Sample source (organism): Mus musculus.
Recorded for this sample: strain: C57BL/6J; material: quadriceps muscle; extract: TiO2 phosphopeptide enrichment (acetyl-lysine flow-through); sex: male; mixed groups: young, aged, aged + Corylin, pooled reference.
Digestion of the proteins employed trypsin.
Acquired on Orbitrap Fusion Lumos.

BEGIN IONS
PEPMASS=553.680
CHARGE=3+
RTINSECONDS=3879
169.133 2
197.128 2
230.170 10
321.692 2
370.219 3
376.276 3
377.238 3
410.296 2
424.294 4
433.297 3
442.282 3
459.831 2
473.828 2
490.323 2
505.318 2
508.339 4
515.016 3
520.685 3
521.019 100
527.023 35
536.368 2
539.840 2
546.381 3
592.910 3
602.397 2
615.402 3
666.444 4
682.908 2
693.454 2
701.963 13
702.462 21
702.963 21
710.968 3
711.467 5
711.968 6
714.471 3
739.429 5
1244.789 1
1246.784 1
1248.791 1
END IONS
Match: (tmt)-FLK(tmt)VS(ph)LGK(tmt)
Confidence: 0.99
Next best: none close
Molecular formula: C67[13C]12H135N13[15N]3O19P
Explained intensity: 50%
Cleavages seen: 7 of 7
Neutral mass: 1658.018 Da
Matched peaks:
m/z 376.276: y1
m/z 433.297: y2
m/z 546.381: y3
m/z 377.238: b1
m/z 490.323: b2
m/z 424.294: b3++
m/z 473.828: b4++
m/z 615.402: y4-H3PO4
m/z 714.471: y5-H3PO4
m/z 536.368: y6-H3PO4++
m/z 592.910: y7-H3PO4++
m/z 508.339: b5-H3PO4++
m/z 521.019: precursor-H3PO4+++
m/z 230.170: whole tag